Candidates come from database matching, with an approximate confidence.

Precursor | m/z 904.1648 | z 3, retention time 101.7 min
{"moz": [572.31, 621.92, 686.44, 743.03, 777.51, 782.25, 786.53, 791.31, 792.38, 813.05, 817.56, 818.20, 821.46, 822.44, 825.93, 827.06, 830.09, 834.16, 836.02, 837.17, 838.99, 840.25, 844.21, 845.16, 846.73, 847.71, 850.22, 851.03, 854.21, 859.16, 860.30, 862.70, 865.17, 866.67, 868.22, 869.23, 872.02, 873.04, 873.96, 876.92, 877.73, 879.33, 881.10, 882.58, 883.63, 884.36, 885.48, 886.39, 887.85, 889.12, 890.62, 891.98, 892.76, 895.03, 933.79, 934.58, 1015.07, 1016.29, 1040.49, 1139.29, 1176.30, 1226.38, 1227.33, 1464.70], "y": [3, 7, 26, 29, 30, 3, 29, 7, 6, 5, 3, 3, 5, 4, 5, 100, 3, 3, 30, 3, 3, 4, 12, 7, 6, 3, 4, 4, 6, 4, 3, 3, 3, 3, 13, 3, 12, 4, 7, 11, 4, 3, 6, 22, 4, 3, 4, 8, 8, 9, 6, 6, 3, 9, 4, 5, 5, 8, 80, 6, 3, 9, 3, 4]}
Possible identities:
* [TMT6plex]-K[TMT6plex]QSVANGVEISVPVPSDADSPR [0.90]
Modifications: a TMT 6/10/11-plex tag on the N-terminus and a TMT 6/10/11-plex tag on K1; Chemical formula: C111[13C]8H198N30[15N]2O39; Precursor mass error: +0.8 ppm; Bond coverage: 5 of 21; Organism: Homo sapiens; Order taken from the database: K1-E9, P13-V14, P15-R22
Peak identities: 686.44 [b9++]; 743.03 [b10++]; 777.51 [b11-H2O++]; 786.53 [b11++]; 827.06 [b12-H2O++]; 836.02 [b12++]; 844.21 [y8+]; 845.16 [y8+ 13C]; 1040.49 [y10+]; 1226.38 [y12+]; 1227.33 [y12+ 13C]

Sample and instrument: Organism of origin: Homo sapiens. The study tests whether modulating Wnt signalling (WNT3A, WNT4, WNT5A, WNT5B, WNT5A plus WNT5B, or the tankyrase inhibitor G007-LK) helps hiPSC-derived stage 7 insulin-producing cells mature toward adult human islets. Cells from three hiPSC lines at stages S6, S7 day 7, S7 day 14 and Wnt-modulated S7 cells, together with pooled adult human islets, were compared by TMT 11-plex global proteomics. Each LC-MS run is one basic-pH fraction of a multiplexed pool, so each run holds all conditions. Sample conditions: run type: fraction series; material: hiPSC-derived pancreatic endocrine cells and adult pancreatic islets (mixed in TMT pool); extract: basic pH reversed-phase peptide fraction. Proteolytic enzyme: trypsin. Fragmentation by CID; spectra measured on Orbitrap Fusion. Fragment tolerance: 0.5 m/z.